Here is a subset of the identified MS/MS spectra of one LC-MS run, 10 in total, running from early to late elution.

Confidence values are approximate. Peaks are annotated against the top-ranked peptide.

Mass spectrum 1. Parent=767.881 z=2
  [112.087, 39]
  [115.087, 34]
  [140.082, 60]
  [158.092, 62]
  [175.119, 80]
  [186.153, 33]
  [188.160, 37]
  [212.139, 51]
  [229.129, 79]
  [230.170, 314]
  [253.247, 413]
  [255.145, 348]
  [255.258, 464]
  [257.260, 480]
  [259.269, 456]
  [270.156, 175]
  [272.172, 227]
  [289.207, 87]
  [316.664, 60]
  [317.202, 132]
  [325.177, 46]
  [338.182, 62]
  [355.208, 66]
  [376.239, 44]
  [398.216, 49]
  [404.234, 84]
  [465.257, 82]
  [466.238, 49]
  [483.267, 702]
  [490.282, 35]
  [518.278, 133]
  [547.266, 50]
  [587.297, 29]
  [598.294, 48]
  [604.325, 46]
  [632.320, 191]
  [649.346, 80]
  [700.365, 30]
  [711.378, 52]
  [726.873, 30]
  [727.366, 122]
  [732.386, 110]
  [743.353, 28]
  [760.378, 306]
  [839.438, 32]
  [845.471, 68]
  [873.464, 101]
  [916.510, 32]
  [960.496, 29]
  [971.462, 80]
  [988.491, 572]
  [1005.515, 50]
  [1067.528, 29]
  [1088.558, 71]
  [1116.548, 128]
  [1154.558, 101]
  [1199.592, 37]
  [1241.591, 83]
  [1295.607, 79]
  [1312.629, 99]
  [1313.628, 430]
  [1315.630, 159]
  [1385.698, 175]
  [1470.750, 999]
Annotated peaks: y4-CH4SO 483.267; b7 988.491; y2-NH3 255.145; cleaved tag 230.170; b5 760.378; y2 272.172; b4 632.320; b3 518.278; b1 317.202; b8 1116.548; a5 732.386; b6 873.464; y10-CH4SO 1154.558; a1 289.207; b2 404.234; b7-NH3 971.462; y1 175.119; a8 1088.558; a6 845.471; y3-CH4SO 355.208; y1-NH3 158.092; y6-CH4SO 711.378; y4 547.266; y5-CH4SO 598.294; a4 604.325; a2 376.239; R-NH3 immonium 112.087; b9-CH4SO 1199.592; a3 490.282; y7-CH4SO 839.438; y9-CH4SO 1067.528; a7 960.496; b5-NH3 743.353
Best hit: [+229.1629]-SSNNQLDQM[+15.9949]PR, 99%
PTMs: a TMT 6/10/11-plex tag on the N-terminus and oxidation on M9; Formula: C58[13C]4H104N19[15N]O23S; Intensity explained: 47%; Neutral mass: 1533.747 Da

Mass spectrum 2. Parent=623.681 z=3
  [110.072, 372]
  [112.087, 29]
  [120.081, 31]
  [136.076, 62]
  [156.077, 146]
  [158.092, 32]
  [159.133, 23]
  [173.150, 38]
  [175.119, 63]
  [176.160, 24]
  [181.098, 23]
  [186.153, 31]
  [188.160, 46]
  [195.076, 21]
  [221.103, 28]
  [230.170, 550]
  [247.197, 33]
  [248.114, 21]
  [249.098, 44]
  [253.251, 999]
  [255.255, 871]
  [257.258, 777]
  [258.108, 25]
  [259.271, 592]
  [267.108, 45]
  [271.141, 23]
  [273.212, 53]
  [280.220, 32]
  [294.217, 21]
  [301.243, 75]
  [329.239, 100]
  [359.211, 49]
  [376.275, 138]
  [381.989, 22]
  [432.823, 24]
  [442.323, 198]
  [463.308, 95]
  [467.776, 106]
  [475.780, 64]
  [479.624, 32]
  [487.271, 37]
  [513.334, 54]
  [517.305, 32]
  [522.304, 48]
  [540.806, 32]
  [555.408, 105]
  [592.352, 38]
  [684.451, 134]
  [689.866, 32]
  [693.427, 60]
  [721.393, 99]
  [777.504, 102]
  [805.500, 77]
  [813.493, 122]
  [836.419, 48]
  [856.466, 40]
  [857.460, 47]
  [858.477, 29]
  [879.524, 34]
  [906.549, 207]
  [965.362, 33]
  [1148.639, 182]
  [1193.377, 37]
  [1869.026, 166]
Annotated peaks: cleaved tag 230.170; b6 1148.639; precursor 1869.026; y1 376.275; b4++ 467.776; a3 777.504; y4 721.393; y2 463.308; b3 805.500; y5 836.419; y3 592.352; b5++ 517.305; b1++ 294.217
Best hit: [+229.1629]-K[+229.1629]MSEVDEESK[+229.1629], 90%
PTMs: a TMT 6/10/11-plex tag on the N-terminus, a TMT 6/10/11-plex tag on K1 and a TMT 6/10/11-plex tag on K10; Formula: C71[13C]12H140N15[15N]3O27S; Intensity explained: 21%; Neutral mass: 1868.021 Da

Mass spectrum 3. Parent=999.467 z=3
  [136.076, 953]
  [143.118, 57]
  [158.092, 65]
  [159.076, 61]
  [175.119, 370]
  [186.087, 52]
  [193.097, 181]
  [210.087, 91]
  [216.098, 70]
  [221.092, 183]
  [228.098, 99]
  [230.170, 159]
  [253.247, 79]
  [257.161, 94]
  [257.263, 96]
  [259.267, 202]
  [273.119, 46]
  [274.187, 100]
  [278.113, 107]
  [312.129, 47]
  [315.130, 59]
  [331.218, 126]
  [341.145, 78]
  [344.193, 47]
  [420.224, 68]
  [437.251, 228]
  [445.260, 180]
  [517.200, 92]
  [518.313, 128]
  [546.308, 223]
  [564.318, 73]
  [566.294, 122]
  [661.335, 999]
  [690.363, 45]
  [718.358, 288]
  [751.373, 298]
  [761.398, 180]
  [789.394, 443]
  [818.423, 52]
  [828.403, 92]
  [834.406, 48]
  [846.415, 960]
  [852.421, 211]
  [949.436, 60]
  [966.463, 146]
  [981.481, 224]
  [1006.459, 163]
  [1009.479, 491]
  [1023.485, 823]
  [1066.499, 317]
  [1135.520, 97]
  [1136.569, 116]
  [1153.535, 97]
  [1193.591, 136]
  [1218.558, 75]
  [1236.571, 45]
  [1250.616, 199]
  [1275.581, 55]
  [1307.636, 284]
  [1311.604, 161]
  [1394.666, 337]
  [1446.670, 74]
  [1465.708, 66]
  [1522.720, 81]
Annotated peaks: b4 661.335; b7 846.415; Y immonium 136.076; y9 1023.485; b8 1009.479; b6 789.394; y1 175.119; y14 1394.666; b9 1066.499; y6 751.373; b5 718.358; y13 1307.636; y3 437.251; a8 981.481; b3 546.308; y7 852.421; y12 1250.616; internal-GY 221.092; internal-GY-CO 193.097; b2 445.260; a6 761.398; y9-NH3 1006.459; b12 1311.604; cleaved tag 230.170; y8 966.463; y11 1193.591; a3 518.313; b1 331.218; y4 566.294; y10 1136.569; internal-GYG 278.113; y2 274.187; b10-H2O 1135.520; b10 1153.535; y2-NH3 257.161; b7-H2O 828.403; y16 1522.720; internal-NT 216.098; y3-NH3 420.224; y15 1465.708; y1-NH3 158.092; internal-TG 159.076; y8-NH3 949.436; internal-GQE 315.130; internal-GQ 186.087; a7 818.423; y7-H2O 834.406; internal-GNT 273.119; b11-H2O 1236.571; a5 690.363
Best hit: [+229.1629]-TNTDGAGYGSTGYGASGGGIGNTGQEYVR, 99%
PTMs: a TMT 6/10/11-plex tag on the N-terminus; Formula: C122[13C]4H191N36[15N]O48; Intensity explained: 90%; Source protein: Dehydrin DHN1 (DHN1, P28639); Species: Pisum sativum; Neutral mass: 2995.379 Da

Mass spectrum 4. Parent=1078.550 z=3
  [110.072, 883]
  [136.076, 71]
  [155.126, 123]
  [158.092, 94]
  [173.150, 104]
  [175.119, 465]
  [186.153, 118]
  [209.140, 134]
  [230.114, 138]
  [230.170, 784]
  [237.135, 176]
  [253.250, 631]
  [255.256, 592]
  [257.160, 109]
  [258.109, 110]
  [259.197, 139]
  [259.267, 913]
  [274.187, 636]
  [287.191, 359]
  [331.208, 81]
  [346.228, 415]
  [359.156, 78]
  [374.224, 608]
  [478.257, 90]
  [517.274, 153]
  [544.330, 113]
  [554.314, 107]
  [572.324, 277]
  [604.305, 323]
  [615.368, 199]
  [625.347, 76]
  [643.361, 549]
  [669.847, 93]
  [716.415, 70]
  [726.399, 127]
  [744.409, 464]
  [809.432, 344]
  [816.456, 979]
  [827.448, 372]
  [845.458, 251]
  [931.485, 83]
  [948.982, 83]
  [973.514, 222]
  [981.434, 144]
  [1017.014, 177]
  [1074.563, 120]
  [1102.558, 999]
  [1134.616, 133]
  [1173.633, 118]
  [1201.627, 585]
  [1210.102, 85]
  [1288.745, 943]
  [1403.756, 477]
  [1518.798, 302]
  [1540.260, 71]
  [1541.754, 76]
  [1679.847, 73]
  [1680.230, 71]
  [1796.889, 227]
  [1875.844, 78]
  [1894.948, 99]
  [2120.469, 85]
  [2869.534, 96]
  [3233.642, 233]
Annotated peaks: b9 1102.558; y8 816.456; y10 1288.745; H immonium 110.072; cleaved tag 230.170; y2 274.187; b2 374.224; b10 1201.627; b5 643.361; y1 175.119; b6 744.409; a2 346.228; b7-H2O 827.448; b1 287.191; y6 604.305; y12 1518.798; b4 572.324; b7 845.458; precursor 3233.642; y14 1796.889; b8 973.514; a5 615.368; y16++ 1017.014; internal-VH 237.135; y5 517.274; a1 259.197; internal-TQ 230.114; internal-VH-CO 209.140; b6-H2O 726.399; a9 1074.563; a10 1173.633; a4 544.330; internal-QE 258.109; y2-NH3 257.160; b4-H2O 554.314; y1-NH3 158.092; b11++ 669.847; y9 931.485; internal-TQE 359.156; b5-H2O 625.347; Y immonium 136.076; a6 716.415
Best hit: [+229.1629]-GSPTATTQEVHVYDDDK[+229.1629]DLVSGGEVR, 99%
PTMs: a TMT 6/10/11-plex tag on the N-terminus and a TMT 6/10/11-plex tag on K17; Formula: C132[13C]8H223N35[15N]2O50; Intensity explained: 75%; Source protein: Late embryogenesis abundant protein ECP63-like domain-containing protein (KIW84_062107, A0A9D5A5D8); Species: Pisum sativum; Neutral mass: 3232.628 Da

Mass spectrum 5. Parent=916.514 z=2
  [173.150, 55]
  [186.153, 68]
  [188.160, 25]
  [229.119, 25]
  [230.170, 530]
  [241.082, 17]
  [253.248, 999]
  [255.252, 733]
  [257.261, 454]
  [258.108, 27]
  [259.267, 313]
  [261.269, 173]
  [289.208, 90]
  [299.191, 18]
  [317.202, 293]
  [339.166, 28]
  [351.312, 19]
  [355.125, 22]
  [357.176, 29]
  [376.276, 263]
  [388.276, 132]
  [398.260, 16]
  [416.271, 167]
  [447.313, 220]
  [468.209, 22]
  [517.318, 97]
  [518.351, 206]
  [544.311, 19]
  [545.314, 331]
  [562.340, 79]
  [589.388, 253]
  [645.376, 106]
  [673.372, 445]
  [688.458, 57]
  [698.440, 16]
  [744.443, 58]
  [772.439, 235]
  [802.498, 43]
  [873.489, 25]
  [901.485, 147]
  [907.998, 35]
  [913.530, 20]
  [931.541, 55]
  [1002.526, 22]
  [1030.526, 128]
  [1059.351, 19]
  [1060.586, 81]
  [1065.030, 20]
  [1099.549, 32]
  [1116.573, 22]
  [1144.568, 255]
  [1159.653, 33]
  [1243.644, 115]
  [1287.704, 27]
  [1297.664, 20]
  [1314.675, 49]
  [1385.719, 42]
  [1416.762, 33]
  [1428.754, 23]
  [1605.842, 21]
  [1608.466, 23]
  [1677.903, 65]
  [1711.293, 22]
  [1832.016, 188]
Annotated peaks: cleaved tag 230.170; b4 673.372; b3 545.314; b1 317.202; y1 376.276; b8 1144.568; y4 589.388; b5 772.439; y2 447.313; y3 518.351; precursor 1832.016; b2 416.271; b6 901.485; a2 388.276; b7 1030.526; b9 1243.644; a4 645.376; a3 517.318; a1 289.208; y8 1060.586; a5 744.443; y5 688.458; y7 931.541; b10 1314.675; y6 802.498; b11 1385.719; precursor-NH3++ 907.998; y11 1416.762; y9 1159.653; internal-VEQ 357.176; internal-VEQ-H2O 339.166; y10 1287.704; internal-EQ 258.108; a6 873.489; internal-VE 229.119; a8 1116.573; a7 1002.526; y7-H2O 913.530; b2-H2O 398.260
Best hit: [+229.1629]-SVEQVEENVAAAK[+229.1629], 99%
PTMs: a TMT 6/10/11-plex tag on the N-terminus and a TMT 6/10/11-plex tag on K13; Formula: C73[13C]8H136N18[15N]2O27; Intensity explained: 60%; Source protein: NADP-dependent oxidoreductase domain-containing protein (KIW84_072694, A0A9D4ZWC9); Species: Pisum sativum; Neutral mass: 1831.013 Da

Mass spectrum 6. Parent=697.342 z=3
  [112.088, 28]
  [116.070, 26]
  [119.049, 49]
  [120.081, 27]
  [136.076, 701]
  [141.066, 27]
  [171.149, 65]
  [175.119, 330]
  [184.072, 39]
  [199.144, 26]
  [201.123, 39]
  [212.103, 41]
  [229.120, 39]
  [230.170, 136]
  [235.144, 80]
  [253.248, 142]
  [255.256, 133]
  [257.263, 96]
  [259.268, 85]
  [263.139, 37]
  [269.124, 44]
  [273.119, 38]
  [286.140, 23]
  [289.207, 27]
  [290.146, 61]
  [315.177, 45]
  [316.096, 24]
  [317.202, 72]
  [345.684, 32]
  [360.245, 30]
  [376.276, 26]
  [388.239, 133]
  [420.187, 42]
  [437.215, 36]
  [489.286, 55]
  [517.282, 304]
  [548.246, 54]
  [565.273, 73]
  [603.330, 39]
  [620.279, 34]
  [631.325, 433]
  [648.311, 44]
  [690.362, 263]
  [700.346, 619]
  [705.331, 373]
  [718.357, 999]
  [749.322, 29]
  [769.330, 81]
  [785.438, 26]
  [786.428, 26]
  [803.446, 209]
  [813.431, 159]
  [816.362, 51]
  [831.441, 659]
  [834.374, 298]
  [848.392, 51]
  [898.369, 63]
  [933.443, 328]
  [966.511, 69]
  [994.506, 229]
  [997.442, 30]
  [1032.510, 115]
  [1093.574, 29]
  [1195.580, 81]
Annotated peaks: b5 718.357; Y immonium 136.076; b6 831.441; b5-H2O 700.346; b4 631.325; y6-CH4SO 705.331; y1 175.119; y8-CH4SO 933.443; b3 517.282; y7-CH4SO 834.374; a5 690.362; b7 994.506; a6 803.446; b6-H2O 813.431; cleaved tag 230.170; b2 388.239; y9-CH4SO 1032.510; y10-CH4SO 1195.580; y6 769.330; internal-YV-CO 235.144; y4 565.273; b1 317.202; a7 966.511; internal-VV-CO 171.149; y7 898.369; y2 290.146; a3 489.286; y4-NH3 548.246; y5-CH4SO 648.311; y3-NH3 420.187; a4 603.330; internal-SL 201.123; internal-VE 229.120; y2-NH3 273.119; internal-YV 263.139; y3 437.215; y8 997.442; a2 360.245; b8 1093.574; R-NH3 immonium 112.088; a1 289.207; F immonium 120.081; internal-VV 199.144; internal-VEG 286.140
Best hit: [+229.1629]-SAENSLYVVEGM[+15.9949]QFDR, 99%
PTMs: a TMT 6/10/11-plex tag on the N-terminus and oxidation on M12; Formula: C87[13C]4H141N22[15N]O31S; Intensity explained: 88%; Neutral mass: 2089.004 Da

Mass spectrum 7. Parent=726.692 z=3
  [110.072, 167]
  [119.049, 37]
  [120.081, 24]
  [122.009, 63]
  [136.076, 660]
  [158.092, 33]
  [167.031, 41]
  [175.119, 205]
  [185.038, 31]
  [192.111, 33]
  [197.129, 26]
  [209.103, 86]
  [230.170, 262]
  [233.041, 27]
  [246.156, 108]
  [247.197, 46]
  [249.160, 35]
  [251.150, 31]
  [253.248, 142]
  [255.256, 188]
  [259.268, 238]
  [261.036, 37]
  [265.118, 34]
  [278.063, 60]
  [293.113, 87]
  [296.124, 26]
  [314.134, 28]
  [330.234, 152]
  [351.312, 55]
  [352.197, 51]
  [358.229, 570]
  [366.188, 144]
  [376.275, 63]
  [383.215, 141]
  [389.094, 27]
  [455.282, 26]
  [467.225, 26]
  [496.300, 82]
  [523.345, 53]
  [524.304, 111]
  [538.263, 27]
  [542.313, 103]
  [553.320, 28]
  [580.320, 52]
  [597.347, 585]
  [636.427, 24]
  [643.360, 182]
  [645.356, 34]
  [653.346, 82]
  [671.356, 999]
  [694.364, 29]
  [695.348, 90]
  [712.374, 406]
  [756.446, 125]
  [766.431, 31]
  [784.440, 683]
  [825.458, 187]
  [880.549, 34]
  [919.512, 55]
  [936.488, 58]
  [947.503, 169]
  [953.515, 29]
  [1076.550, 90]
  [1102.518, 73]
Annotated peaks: b4 671.356; b5 784.440; Y immonium 136.076; y5 597.347; b1 358.229; y6 712.374; cleaved tag 230.170; y1 175.119; y7 825.458; a4 643.360; b6 947.503; H immonium 110.072; a1 330.234; y3-NH3 366.188; y3 383.215; a5 756.446; b3-H2O 524.304; y2 246.156; b3 542.313; y6-NH3 695.348; b7 1076.550; internal-YE 293.113; internal-HA 209.103; y4 496.300; b4-H2O 653.346; y9 1102.518; internal-C[+45.9877]Q 278.063; y8-NH3 936.488; a6 919.512; y5-NH3 580.320; internal-TIH 352.197; internal-YE-CO 265.118; y3++ 192.111; y1-NH3 158.092; b5-H2O 766.431; internal-IH 251.150; y8 953.515; y6-H2O 694.364; internal-PSE 314.134; internal-DTIH 467.225; internal-PSE-H2O 296.124; b2 455.282
Best hit: [+229.1629]-QPSELYEC[+45.9877]QLDTIHAR, 90%
Neutral mass: 2177.054 Da

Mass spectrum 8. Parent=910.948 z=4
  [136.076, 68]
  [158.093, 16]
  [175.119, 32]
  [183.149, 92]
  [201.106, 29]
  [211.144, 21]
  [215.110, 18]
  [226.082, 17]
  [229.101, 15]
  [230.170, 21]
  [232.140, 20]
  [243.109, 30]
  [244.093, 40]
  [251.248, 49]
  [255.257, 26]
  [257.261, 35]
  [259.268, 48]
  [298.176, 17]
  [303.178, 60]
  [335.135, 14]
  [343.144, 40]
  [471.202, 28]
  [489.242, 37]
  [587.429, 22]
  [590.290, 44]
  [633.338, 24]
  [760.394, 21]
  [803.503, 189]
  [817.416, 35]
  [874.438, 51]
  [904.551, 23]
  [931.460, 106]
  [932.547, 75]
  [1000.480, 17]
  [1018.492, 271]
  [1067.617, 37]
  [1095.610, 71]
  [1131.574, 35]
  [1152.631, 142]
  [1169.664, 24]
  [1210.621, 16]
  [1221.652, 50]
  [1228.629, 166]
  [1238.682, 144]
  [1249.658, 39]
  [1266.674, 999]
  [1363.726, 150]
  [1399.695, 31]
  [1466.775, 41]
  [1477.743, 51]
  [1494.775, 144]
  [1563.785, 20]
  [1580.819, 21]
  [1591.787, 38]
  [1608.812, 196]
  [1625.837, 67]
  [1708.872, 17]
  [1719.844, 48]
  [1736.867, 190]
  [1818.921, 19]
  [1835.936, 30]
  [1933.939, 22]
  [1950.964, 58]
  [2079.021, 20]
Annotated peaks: b7 1266.674; y12 1018.492; b10 1608.812; b11 1736.867; b3 803.503; y14 1228.629; b8 1363.726; a7 1238.682; b9 1494.775; b6 1152.631; y11 931.460; internal-PI-CO 183.149; b4 932.547; b5 1095.610; Y immonium 136.076; y3 303.178; b13 1950.964; y10 874.438; b9-NH3 1477.743; b11-NH3 1719.844; y6 590.290; a9 1466.775; internal-NPM 343.144; internal-DQ 244.093; b7-NH3 1249.658; b10-NH3 1591.787; a5 1067.617; y5 489.242; y13 1131.574; y9 817.416; y1 175.119; y16 1399.695; b12 1835.936; internal-NQ 243.109; internal-PM-CO 201.106; internal-PMNQ 471.202; a4 904.551; b13-NH3 1933.939; b1 587.429; internal-PI 211.144; a10 1580.819; cleaved tag 230.170; y8 760.394; y2 232.140; b14 2079.021; b12-NH3 1818.921; y12-H2O 1000.480; a11 1708.872; internal-PIS 298.176; y1-NH3 158.093; y14-H2O 1210.621; internal-PM 229.101; internal-YGN 335.135
Best hit: [+229.1629]-K[+229.1629]TDEYGNPMNQVDQYGNPISGGGGLTGEAGR, 99%
PTMs: a TMT 6/10/11-plex tag on the N-terminus and a TMT 6/10/11-plex tag on K1; Formula: C148[13C]8H244N42[15N]2O54S; Intensity explained: 92%; Source protein: Dehydrin DHN2 (DHN2, P28640); Species: Pisum sativum; Neutral mass: 3639.763 Da

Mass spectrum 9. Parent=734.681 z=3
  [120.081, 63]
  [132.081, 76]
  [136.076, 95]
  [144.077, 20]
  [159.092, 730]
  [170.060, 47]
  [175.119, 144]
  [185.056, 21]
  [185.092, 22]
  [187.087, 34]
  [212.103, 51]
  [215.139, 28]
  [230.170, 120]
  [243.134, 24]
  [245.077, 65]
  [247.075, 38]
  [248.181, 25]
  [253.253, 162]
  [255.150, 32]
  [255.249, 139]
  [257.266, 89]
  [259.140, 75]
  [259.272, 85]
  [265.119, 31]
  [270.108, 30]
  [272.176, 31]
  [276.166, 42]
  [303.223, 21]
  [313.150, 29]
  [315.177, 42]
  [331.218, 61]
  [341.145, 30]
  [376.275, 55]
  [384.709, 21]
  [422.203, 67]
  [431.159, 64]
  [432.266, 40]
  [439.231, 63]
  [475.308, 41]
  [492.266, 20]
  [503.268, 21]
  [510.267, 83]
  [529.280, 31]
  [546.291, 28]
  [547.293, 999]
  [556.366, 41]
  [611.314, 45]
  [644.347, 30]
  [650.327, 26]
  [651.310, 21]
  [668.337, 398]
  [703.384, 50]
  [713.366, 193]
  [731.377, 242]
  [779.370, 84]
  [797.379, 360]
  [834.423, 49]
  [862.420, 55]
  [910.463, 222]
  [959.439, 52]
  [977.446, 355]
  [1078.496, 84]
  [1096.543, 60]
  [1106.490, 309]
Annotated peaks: b3 547.293; W immonium 159.092; y6 668.337; y7 797.379; b7 977.446; b8 1106.490; b5 731.377; y8 910.463; b5-H2O 713.366; y1 175.119; cleaved tag 230.170; Y immonium 136.076; a8 1078.496; y7-H2O 779.370; y4 510.267; y2-NH3 259.140; y3-NH3 422.203; internal-DE 245.077; internal-DEW 431.159; y3 439.231; b1 331.218; y9 1096.543; b6 862.420; b7-H2O 959.439; a5 703.384; a6 834.423; y5 611.314; y2 276.166; b2 432.266; internal-MD 247.075; internal-YT 265.119; b3-H2O 529.280; b4 644.347; internal-LE-CO 215.139; y6-H2O 650.327; internal-LE 243.134; internal-PS 185.092; y6-NH3 651.310; a1 303.223
Best hit: [+229.1629]-TTDPSMDEWLEGTAYTR, 99%
PTMs: a TMT 6/10/11-plex tag on the N-terminus; Formula: C92[13C]4H145N22[15N]O34S; Intensity explained: 82%; Source protein: Translocon-associated protein subunit alpha (KIW84_050079, A0A9D4WGH5); Species: Pisum sativum; Neutral mass: 2201.021 Da

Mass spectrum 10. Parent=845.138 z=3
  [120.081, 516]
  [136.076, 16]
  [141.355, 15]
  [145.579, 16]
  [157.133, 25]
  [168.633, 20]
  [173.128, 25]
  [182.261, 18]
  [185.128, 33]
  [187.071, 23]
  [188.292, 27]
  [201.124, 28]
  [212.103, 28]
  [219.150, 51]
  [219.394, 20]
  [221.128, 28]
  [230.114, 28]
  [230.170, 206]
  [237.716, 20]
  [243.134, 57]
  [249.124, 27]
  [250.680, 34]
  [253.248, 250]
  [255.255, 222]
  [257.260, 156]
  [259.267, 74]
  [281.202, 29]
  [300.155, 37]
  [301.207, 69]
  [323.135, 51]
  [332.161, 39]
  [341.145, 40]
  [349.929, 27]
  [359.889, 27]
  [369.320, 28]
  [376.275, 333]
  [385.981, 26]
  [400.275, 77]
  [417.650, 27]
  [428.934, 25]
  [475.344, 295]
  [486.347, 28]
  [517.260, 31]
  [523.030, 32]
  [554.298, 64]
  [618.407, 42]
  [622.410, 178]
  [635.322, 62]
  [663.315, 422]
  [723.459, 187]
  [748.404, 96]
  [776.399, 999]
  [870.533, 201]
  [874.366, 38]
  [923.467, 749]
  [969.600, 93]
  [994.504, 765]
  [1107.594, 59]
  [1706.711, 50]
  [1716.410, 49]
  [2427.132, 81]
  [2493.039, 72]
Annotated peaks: b5 776.399; b7 994.504; b6 923.467; F immonium 120.081; b4 663.315; y1 376.275; y2 475.344; cleaved tag 230.170; y5 870.533; y4 723.459; y3 622.410; a5 748.404; y6 969.600; b2 400.275; b1 301.207; a4 635.322; b8 1107.594; internal-LE 243.134; internal-LEG 300.155; internal-AL 185.128; internal-GAT-H2O 212.103; internal-FT-CO 221.128; internal-GAT 230.114; internal-TV 201.124; internal-FT 249.124; internal-AL-CO 157.133; internal-TV-CO 173.128; internal-EG 187.071
Best hit: [+229.1629]-AVC[+45.9877]NLFALEGATVVFTFVK[+229.1629], 90%
Source protein: NADPH-dependent aldehyde reductase 1 (KIW84_030484, A0A9D4XPH4); Species: Pisum sativum; Neutral mass: 2532.392 Da

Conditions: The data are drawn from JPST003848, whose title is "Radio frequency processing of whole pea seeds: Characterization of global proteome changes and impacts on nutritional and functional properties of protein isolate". In terms of species, the sample is from Lathyrus oleraceus subsp. oleraceus. Sample conditions: material: seed protein isolate. Protease: trypsin. Instrument for these spectra: Q Exactive.